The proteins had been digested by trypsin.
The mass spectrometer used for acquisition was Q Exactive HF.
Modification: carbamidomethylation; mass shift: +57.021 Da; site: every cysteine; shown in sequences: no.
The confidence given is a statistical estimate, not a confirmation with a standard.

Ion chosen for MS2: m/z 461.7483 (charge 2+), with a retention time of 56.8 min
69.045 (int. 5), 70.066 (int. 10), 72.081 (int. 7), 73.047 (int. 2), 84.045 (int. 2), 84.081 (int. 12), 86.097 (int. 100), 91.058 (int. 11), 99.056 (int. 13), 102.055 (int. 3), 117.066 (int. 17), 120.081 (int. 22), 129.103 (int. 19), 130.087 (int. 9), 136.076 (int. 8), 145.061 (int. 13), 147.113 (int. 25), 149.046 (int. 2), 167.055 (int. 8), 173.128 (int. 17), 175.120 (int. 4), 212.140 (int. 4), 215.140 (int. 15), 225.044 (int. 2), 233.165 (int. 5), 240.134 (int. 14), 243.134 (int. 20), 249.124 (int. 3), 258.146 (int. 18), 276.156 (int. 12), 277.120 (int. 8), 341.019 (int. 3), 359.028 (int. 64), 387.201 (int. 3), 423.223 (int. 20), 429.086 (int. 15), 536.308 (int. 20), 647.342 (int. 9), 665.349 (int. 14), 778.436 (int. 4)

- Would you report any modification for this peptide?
  None to report.

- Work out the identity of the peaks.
  147.11 y1+, 276.16 y2+, 423.22 y3+, 536.31 y4+, 665.35 y5+, 778.44 y6+, 145.06 b2+, 258.15 b3+, 647.34 b6+, 129.10 y1-H2O+, 130.09 y1-NH3+, 240.13 b3-H2O+, 117.07 a2+, 215.14 internal LE-CO, 243.13 internal LE, 249.12 internal FE-CO, 277.12 internal FE, 84.05 Imm-E-H2O, 84.08 Imm-K-NH3, 86.10 Imm-L/I, 102.06 Imm-E, 120.08 Imm-F

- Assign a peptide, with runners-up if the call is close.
  GSLELFEK - near certain

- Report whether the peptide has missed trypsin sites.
  None.

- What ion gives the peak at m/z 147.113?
  The peak at m/z 147.113 comes from y1+, that is, the last residue (K), charge 1+.

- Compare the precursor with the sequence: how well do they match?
  The expected m/z is 461.7477, making the error +1.4 ppm.

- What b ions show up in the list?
  b2, b3 and b6.